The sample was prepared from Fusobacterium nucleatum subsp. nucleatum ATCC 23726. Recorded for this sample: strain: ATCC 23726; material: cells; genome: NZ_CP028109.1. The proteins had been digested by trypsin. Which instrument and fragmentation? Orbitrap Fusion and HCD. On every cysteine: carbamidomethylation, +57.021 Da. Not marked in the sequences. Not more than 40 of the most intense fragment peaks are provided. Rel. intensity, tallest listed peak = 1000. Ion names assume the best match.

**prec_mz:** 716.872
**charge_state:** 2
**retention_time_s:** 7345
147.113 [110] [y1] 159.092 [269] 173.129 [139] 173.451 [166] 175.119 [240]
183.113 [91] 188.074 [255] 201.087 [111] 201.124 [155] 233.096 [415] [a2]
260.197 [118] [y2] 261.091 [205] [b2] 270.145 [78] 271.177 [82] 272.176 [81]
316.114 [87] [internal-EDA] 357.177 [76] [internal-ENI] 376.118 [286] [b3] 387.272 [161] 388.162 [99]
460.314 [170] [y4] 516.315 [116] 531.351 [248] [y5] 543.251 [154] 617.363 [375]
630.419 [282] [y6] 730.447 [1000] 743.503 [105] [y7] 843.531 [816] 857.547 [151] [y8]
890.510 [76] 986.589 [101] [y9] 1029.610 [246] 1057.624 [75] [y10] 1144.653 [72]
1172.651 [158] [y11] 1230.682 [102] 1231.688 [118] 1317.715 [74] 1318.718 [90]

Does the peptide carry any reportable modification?
None.

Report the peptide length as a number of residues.
It has 13 residues.

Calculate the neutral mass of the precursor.
Result 1431.729 Da; calc: (m/z − 1.00728) × 2.

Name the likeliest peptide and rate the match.
MEDAENIVASLLK, very strong
Probably mixed in: LSSNWILTEVLR/2 at m/z 715.90, with y1 175.119, b2 201.124, y3 387.272, y4 516.315, y5 617.363, y6 730.447, y7 843.531, y8 1029.610, y10 1230.682, y11 1317.715